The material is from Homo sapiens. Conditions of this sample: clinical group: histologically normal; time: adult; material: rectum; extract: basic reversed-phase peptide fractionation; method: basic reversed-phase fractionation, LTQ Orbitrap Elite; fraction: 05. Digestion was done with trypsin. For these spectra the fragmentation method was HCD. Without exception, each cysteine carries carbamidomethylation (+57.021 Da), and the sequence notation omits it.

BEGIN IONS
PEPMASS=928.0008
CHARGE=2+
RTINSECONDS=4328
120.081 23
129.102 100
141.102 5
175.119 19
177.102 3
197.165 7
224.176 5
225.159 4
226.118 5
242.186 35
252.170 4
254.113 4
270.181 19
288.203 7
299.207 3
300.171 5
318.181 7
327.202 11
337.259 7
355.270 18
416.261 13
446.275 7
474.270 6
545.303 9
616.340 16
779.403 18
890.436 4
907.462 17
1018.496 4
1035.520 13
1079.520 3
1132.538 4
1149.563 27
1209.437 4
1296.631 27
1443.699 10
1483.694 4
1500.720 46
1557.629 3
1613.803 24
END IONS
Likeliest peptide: LKIGFFNQQYAEQLR
Conf.: firm
Close rivals: none found
Elemental formula: C86H131N23O23
Bonds covered: 13 of 14
Organism: Homo sapiens
Labelled peaks: {"120.08": "F immonium", "175.12": "y1", "224.18": "b2-H2O", "225.16": "b2-NH3", "242.19": "b2", "288.20": "y2", "299.21": "internal KIG", "318.18": "internal IGF", "337.26": "b3-H2O", "355.27": "b3", "416.26": "y3", "446.28": "internal KIGF", "545.30": "y4", "616.34": "y5", "779.40": "y6", "890.44": "y7-NH3", "907.46": "y7", "1018.50": "y8-NH3", "1035.52": "y8", "1132.54": "y9-NH3", "1149.56": "y9", "1296.63": "y10", "1443.70": "y11", "1483.69": "y12-NH3", "1500.72": "y12", "1613.80": "y13"}